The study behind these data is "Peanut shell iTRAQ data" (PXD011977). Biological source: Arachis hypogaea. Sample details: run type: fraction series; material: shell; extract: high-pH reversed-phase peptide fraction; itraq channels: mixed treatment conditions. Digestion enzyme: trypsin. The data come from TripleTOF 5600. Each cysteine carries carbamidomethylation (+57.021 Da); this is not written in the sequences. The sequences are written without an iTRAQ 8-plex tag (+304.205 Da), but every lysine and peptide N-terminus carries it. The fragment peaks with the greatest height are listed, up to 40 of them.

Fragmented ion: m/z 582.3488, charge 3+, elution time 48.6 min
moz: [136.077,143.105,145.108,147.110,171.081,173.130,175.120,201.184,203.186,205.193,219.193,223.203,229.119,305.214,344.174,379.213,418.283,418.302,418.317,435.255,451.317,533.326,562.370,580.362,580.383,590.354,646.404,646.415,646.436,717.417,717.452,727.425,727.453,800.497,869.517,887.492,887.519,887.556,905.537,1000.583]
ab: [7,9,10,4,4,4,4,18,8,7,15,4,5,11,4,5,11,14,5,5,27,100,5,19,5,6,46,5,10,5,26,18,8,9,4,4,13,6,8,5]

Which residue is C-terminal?
Lysine, K.

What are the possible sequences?
LDLATSLFEK 99%

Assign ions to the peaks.
533.326 = b2, 646.404 = b3, 451.317 = y1, 717.452 = b4, 580.362 = y2, 727.425 = y3, 418.302 = b1, 887.519 = b6-H2O, 305.214 = whole tag, 800.497 = b5-H2O, 905.537 = b6, 229.119 = int. DL, 1000.583 = b7-H2O

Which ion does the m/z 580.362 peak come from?
m/z 580.362 is due to y2, that is, the last 2 residues (EK), charge 1+.

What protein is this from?
Phosphoglycerate kinase (Ahy_B08g090732, A0A444Y0J8), residues 248 to 257; the same sequence is also encoded elsewhere (other genes: 1).

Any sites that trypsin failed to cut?
The peptide contains none.